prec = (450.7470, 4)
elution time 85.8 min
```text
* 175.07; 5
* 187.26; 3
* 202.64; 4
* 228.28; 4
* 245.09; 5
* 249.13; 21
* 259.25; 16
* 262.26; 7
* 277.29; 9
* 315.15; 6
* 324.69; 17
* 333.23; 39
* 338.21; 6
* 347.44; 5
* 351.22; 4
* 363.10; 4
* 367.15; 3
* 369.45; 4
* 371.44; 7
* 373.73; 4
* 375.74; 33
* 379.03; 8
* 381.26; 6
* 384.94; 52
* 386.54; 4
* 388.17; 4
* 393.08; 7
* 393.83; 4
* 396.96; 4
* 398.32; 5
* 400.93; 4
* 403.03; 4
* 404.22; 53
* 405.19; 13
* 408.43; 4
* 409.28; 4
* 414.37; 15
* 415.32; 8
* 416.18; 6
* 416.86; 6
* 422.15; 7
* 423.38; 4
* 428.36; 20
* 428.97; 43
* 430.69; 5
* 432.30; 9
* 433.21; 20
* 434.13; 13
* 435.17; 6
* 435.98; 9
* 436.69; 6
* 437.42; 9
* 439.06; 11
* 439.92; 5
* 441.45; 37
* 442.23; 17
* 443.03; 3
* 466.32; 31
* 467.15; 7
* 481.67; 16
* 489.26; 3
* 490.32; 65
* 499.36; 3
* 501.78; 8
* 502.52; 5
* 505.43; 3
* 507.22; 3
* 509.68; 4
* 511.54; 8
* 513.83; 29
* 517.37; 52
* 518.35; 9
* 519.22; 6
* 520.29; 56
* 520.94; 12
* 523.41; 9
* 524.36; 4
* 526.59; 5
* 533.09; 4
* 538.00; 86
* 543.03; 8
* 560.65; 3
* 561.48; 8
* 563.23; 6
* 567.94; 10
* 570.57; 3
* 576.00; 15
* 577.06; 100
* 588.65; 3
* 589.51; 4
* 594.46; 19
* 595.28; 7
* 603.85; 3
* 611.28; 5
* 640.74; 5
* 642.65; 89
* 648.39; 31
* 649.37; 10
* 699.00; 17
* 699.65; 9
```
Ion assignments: {"175.07": "y1", "262.26": "y2", "333.23": "y3", "404.22": "y4", "517.37": "y5", "259.25": "y5(2+)", "648.39": "y6", "277.29": "b5(2+)", "520.29": "b10(2+)", "577.06": "b11(2+)", "384.94": "b11(3+)", "642.65": "b12(2+)", "428.97": "b12(3+)", "699.00": "b13(2+)", "466.32": "b13(3+)", "490.32": "b14(3+)", "405.19": "y4+i", "518.35": "y5+i", "649.37": "y6+i"}
Possible peptides:
* KGRNPATGQEIMIAASR (prob. 99%)
Molecular formula: C74H130N26O24S
Calculated monoisotopic mass: 1798.9472 Da
Bonds covered: 8 of 16
Protein match: DNA-binding protein HU (BAE27_06535, A0A1E7YVE8)
Taxon: Acidithiobacillus caldus
Observed mass: 1798.959 Da

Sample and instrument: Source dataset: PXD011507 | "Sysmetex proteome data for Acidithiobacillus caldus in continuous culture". The material is from Acidithiobacillus caldus. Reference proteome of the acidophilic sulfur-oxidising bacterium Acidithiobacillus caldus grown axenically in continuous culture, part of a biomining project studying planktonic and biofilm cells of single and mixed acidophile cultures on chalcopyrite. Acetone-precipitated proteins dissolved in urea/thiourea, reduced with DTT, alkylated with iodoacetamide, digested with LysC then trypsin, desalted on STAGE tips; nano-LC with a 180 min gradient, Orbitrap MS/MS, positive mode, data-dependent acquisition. Experimental condition: strain: DSM 8584; genome: GCF_000175575.2; setting: axenic continuous culture, 38 °C; medium: Mackintosh basal salt medium with 5 mM potassium tetrathionate, pH 2.0. The proteins underwent trypsin digestion. Instrument: LTQ Orbitrap Elite, CID. Fragments were measured at unit resolution, so match them within 0.5 m/z.